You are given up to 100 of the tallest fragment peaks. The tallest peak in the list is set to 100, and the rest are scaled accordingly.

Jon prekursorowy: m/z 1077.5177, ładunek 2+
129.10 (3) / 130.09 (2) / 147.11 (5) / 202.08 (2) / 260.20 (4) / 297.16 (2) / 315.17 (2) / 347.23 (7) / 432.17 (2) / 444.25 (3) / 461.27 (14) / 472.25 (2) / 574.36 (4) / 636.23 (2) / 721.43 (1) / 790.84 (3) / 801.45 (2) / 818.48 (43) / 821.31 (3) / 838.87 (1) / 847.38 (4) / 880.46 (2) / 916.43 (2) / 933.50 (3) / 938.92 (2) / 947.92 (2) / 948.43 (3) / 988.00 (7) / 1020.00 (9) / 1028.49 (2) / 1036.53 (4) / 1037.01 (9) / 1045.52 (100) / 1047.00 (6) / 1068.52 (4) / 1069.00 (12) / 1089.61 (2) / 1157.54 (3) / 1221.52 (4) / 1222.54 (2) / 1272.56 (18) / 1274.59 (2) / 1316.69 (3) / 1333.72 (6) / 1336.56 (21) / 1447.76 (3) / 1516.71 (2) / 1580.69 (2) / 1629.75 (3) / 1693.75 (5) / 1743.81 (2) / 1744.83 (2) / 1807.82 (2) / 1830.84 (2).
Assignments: 147.11 y1; 260.20 y2; 347.23 y3; 461.27 y4; 574.36 y5; 721.43 y6; 818.48 y7; 933.50 y8; 1089.61 y9; 1333.72 y11; 1447.76 y12; 1020.00 y18^2; 432.17 b4; 636.23 b6; 821.31 b8; 1221.52 b11; 1336.56 b12; 1580.69 b14; 790.84 b14^2; 1693.75 b15; 847.38 b15^2; 1807.82 b16; 947.92 b17^2; 129.10 y1-H2O; 130.09 y1-NH3; 444.25 y4-NH3; 801.45 y7-NH3; 1316.69 y11-NH3; 988.00 y18-CH4SO^2; 1272.56 b12-CH4SO; 838.87 b15-NH3^2; 1743.81 b16-CH4SO; 1830.84 b17-CH4SO; 938.92 b17-H2O^2; 1045.52 precursor-CH4SO^2; 1068.52 precursor-H2O^2; 1069.00 precursor-NH3^2; 202.08 internal NS; 297.16 internal INS-H2O; 315.17 internal INS; 472.25 internal PFIN; 948.43 b17^2+i
Leading candidate: DSQTGM[Oxidation]ANPFRDPFINSLK
Confidence: very strong
Modified residues: oxidation on M6
Calculated mass: 2153.0212 Da
Error: -0.1 ppm
Intensity explained: 89%
Cleavages seen: 14 of 18
Source protein: DET1 homolog (DET1, Q7L5Y6)
Location: 278-296
Organism: Homo sapiens
Neutral mass: 2153.021 Da
Residues the ladder does not order: S2-T4, G5-M6, P9-F10

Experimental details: organism=Homo sapiens. The protein sample was treated with trypsin for digestion. The method of fragmentation was HCD.